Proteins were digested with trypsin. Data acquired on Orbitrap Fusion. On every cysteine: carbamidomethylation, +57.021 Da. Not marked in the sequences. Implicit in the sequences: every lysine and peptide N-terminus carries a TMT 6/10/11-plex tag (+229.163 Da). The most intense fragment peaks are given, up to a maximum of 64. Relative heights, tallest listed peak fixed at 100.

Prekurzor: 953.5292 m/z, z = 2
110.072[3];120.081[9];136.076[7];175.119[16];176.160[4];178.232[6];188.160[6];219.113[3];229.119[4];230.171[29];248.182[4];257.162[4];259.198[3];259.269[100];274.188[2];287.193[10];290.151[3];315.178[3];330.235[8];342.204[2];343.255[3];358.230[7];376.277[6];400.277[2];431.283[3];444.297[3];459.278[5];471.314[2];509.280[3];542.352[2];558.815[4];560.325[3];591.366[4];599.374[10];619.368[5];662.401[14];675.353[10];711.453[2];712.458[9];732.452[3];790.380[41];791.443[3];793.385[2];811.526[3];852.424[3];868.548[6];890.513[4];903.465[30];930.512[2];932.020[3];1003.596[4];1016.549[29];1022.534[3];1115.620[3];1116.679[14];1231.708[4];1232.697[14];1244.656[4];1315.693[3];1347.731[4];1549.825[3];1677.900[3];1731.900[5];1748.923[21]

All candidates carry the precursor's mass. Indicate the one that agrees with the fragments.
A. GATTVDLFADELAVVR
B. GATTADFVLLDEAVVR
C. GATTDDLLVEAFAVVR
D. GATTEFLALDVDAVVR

Choice C, GATTDDLLVEAFAVVR. Ion matches (b and y): 7 for A, 7 for B, 21 for C and 8 for D.

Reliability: secure
Annotated peaks:
120.081 → imm(F)
175.119 → y1
219.113 → int(AF)
229.119 → int(DL)
230.171 → cleaved tag
257.162 → y2-NH3
259.198 → a1
274.188 → y2
287.193 → b1
290.151 → int(AFA)
330.235 → a2
342.204 → int(DLL)
358.230 → b2
431.283 → a3
444.297 → y4
459.278 → b3
560.325 → b4
591.366 → y5
662.401 → y6
675.353 → b5
790.380 → b6
791.443 → y7
890.513 → y8
903.465 → b7
1003.596 → y9
1016.549 → b8
1115.620 → b9
1116.679 → y10
1231.708 → y11
1244.656 → b10
1315.693 → b11